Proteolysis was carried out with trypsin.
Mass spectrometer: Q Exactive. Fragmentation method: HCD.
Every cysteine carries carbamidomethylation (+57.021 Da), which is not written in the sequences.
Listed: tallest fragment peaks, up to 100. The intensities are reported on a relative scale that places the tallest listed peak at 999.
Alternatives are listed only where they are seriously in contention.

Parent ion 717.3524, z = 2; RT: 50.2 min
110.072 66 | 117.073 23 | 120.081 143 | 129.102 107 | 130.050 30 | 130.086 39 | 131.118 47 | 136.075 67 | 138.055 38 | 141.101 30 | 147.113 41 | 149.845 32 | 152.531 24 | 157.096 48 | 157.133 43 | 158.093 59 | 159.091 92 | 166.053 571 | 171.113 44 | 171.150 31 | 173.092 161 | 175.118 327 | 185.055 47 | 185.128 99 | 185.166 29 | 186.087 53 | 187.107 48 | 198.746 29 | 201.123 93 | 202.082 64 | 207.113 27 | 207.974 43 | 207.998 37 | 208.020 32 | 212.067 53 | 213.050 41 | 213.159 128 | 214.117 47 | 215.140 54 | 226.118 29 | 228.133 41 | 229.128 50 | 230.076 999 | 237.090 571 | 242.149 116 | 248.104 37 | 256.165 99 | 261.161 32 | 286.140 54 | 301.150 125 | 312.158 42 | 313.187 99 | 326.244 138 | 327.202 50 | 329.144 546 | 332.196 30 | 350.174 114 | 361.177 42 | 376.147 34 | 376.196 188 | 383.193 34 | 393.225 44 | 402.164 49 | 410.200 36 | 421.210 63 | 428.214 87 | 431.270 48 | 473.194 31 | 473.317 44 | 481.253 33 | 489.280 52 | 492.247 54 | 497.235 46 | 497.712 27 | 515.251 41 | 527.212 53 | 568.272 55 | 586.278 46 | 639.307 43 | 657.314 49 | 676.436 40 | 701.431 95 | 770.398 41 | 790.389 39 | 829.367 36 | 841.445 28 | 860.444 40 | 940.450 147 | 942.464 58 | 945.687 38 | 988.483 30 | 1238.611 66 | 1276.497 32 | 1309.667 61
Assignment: DNVVSEGQIAALAM[Oxidation] (99%)
Modified residues: oxidation on M14; Error: +2.4 ppm; Explained intensity: 54%; Specificity: one end was not made by the enzyme; Residues the ladder does not order: D1-N2, S5-Q8
Annotated peaks: {"internal IA-CO": 157.13, "internal GQ-CO": 158.09, "y1+": 166.05, "y2-CH4SO+": 173.09, "internal IA": 185.13, "internal GQ": 186.09, "internal VS": 187.11, "a2+": 202.08, "b2-H2O+": 212.07, "b2-NH3+": 213.05, "internal NV": 214.12, "b2+": 230.08, "y2+": 237.09, "internal QI": 242.15, "internal IAA": 256.17, "a3+": 301.15, "internal NVV": 313.19, "internal AALA": 327.20, "b3+": 329.14, "y3+": 350.17, "internal SEGQ": 402.16, "b4-H2O+": 410.20, "y4+": 421.21, "b4+": 428.21, "y5+": 492.25, "b5-H2O+": 497.24, "b8+": 829.37, "y10-H2O+": 988.48}